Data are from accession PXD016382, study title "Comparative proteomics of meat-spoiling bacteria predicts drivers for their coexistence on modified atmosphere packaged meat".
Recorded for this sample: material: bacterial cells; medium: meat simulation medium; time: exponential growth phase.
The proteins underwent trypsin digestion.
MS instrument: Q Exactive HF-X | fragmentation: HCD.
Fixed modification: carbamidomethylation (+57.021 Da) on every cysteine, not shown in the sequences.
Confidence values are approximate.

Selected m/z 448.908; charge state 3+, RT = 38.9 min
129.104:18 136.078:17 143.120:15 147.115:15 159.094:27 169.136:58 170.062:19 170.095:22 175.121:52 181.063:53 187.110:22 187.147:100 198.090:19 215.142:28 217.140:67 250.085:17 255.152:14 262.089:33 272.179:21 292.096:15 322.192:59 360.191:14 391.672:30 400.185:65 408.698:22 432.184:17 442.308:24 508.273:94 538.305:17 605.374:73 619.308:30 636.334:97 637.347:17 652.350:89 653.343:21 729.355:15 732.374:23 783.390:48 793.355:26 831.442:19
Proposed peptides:
1. WIDVVENEGKR, probability 90%
Modifications: none
Elemental formula: C59H93N17O19
Monoisotopic mass: 1343.6834 Da
Cleavages seen: 3 of 10
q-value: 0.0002
From protein: Oligopeptidase F (pepF, A0AAW8RD62)
Protein positions: 351-361
Order not shown by the fragments: W1-V4, E6-K10
What each peak is: 175.12 [y1], 732.37 [y6], 831.44 [y7], 272.18 [a2], 159.09 [W immonium]